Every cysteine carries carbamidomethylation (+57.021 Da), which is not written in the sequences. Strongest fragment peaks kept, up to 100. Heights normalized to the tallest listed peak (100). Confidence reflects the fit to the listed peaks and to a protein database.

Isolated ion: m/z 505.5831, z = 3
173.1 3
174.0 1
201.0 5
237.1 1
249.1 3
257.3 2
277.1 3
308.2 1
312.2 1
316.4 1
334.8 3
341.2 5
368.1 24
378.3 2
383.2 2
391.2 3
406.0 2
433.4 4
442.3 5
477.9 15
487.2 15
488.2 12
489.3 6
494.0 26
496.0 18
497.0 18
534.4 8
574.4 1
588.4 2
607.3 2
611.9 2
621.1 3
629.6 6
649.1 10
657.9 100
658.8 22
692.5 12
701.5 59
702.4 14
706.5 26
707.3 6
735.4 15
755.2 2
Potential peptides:
1. LSGW(kyn)LAQQEDAHR 0.90
Elemental formula: C64H99N21O22 | Monoisotopic mass: 1513.7274 Da | Source protein: Patatin-like phospholipase domain-containing protein 6 (PNPLA6, Q8IY17) | Protein positions: 838-850 | Taxon: Homo sapiens | Measured neutral mass: 1513.727 Da | Order taken from the database: Q7-D10, A11-R13
Peak annotations: {"173.1": "a2", "201.0": "b2", "383.2": "y3", "442.3": "y7^2+", "477.9": "y8^2+", "534.4": "y9^2+", "629.6": "y10^2+", "649.1": "y11-H2O^2+", "657.9": "y11^2+", "692.5": "y12-H2O^2+", "701.5": "y12^2+"}

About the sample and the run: Organism(s): Homo sapiens. Conditions of this sample: strain: MCF-7; material: cells; extract: immunoprecipitate, in-gel trypsin digest. The peptides come from proteins digested with trypsin. Fragment tolerance: 0.5 m/z.